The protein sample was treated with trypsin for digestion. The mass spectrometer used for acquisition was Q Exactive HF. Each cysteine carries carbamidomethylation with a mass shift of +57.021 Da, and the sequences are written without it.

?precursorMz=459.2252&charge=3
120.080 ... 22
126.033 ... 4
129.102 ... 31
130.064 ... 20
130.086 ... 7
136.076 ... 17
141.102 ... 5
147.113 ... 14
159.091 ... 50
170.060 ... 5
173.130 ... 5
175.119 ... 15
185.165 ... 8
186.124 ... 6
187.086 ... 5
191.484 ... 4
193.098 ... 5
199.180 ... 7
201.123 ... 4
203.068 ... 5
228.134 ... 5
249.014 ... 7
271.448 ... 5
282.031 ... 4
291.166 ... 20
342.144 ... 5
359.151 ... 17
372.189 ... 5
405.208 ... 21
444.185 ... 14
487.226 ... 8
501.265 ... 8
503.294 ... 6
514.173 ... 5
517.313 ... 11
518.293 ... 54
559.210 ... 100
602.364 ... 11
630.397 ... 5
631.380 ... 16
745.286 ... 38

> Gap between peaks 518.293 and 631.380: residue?
Here the gap is 113.087, a match for leucine or isoleucine (L/I) with its residue mass of 113.084.

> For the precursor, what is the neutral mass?
It is 1374.654 Da, since (m/z − 1.00728) × 3 gives that value.

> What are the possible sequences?
RDGDDWILNGSK
Chance of being right: 99%

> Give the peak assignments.
y1 147.113 | y3 291.166 | y4 405.208 | y5 518.293 | y6 631.380 | b4 444.185 | b5 559.210 | b6 745.286 | y1-H2O 129.102 | y1-NH3 130.086 | y5-NH3 501.265 | internal-LN 228.134 | internal-LNGS 372.189 | immonium W 159.091

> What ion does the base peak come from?
The ion at m/z 559.210 is b5, corresponding to the first 5 residues (RDGDD), charge 1+.

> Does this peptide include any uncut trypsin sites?
After R1; 1 in total.